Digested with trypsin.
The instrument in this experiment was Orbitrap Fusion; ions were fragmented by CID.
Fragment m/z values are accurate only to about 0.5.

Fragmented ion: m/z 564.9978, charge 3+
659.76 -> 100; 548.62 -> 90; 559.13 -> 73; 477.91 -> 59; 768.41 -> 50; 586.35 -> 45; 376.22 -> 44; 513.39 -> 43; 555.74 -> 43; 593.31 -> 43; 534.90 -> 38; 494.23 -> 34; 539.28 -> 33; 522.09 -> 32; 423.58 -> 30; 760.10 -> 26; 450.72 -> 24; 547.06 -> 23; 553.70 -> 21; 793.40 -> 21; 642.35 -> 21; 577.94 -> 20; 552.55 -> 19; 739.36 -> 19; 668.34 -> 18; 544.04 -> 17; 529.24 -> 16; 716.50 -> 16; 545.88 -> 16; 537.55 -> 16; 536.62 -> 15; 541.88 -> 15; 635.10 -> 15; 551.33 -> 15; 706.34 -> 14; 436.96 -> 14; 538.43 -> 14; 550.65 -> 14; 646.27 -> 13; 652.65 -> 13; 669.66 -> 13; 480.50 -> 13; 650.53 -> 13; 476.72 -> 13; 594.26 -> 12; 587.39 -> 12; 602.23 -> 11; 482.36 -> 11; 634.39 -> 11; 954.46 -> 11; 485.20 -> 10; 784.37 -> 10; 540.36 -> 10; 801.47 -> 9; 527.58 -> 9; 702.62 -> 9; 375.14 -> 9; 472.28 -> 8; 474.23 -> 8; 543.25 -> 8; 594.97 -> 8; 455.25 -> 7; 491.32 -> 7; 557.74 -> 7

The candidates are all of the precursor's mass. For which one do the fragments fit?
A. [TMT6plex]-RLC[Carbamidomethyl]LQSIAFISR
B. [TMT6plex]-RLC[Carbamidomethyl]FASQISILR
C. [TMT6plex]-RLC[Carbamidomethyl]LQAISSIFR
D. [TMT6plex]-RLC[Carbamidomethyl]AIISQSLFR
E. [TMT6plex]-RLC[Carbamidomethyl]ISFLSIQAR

The answer is A. Matched b and y ion counts: 12 for A, 4 for B, 7 for C, 6 for D and 2 for E.

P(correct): 99%
Peak assignments:
b9²⁺ 659.76
prec-H2O³⁺ 559.13
b8²⁺ 586.35
y5 593.31
b6²⁺ 494.23
y4 522.09
b11²⁺ 760.10
b5²⁺ 450.72
y7 793.40
b3-NH3 642.35
b10²⁺ 716.50
y6 706.34
y5 iso1 594.26
y3 375.14